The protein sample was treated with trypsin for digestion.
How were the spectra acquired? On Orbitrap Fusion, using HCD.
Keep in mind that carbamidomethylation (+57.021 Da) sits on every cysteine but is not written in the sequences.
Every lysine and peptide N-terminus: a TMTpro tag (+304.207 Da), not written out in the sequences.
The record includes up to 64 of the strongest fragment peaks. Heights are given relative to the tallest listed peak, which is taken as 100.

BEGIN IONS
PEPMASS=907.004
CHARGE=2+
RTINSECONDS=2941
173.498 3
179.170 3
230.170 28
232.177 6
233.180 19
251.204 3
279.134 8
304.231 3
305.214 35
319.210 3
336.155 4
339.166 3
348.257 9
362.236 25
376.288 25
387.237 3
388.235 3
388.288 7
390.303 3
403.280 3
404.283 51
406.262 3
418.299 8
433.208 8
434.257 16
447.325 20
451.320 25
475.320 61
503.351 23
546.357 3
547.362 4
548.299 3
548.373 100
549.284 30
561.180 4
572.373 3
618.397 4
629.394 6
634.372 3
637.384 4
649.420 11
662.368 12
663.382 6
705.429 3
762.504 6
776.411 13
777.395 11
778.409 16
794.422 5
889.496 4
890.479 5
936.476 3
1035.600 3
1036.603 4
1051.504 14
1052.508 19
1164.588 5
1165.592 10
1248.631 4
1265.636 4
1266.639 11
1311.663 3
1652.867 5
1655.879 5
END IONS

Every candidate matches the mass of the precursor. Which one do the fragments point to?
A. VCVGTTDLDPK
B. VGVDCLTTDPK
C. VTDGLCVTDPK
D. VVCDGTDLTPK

Candidate D. How many b and y ions match? 5 for A, 4 for B, 4 for C and 13 for D.

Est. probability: 99%
Matched peaks: 451.320 y(1); 548.373 y(2); 649.420 y(3); 762.504 y(4); 1035.600 y(7); 404.283 b(1); 503.351 b(2); 663.382 b(3); 778.409 b(4); 936.476 b(6); 1051.504 b(7); 1164.588 b(8); 1265.636 b(9); 376.288 a(1); 305.214 tag ion; 1052.508 b(7) M+1